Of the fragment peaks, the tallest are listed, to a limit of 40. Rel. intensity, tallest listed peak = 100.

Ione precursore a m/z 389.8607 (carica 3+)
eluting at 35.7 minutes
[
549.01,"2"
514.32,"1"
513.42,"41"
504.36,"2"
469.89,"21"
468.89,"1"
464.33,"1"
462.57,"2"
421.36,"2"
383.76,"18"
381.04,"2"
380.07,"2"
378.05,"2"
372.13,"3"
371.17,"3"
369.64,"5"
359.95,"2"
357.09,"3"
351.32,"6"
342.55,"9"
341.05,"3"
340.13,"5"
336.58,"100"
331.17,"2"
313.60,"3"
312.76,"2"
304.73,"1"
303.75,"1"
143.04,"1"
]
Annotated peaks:
336.58  y8-H2O+++
513.42  y8++
469.89  y7++
383.76  p-H2O+++
342.55  y8+++
371.17  y3+
Plausible peptides:
1. AASPFRS(+79.97)PVR [high, 95%]
2. AAS(+79.97)PFRSPVR [very low, 5%]
Same sequence; the site is what is uncertain.
Modifications: phosphorylation on S7
Mass error: +0.4 ppm
Bonds covered: 3 of 9
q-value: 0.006
Protein match: BAG family molecular chaperone regulator 3 (Bag3, Q9JLV1)
Location: 268-277

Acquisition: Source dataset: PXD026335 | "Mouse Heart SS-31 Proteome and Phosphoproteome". Taxon: Mus musculus. Proteins were subjected to digestion with trypsin. Fragmentation used: CID. Fragment tolerance: 0.5 m/z.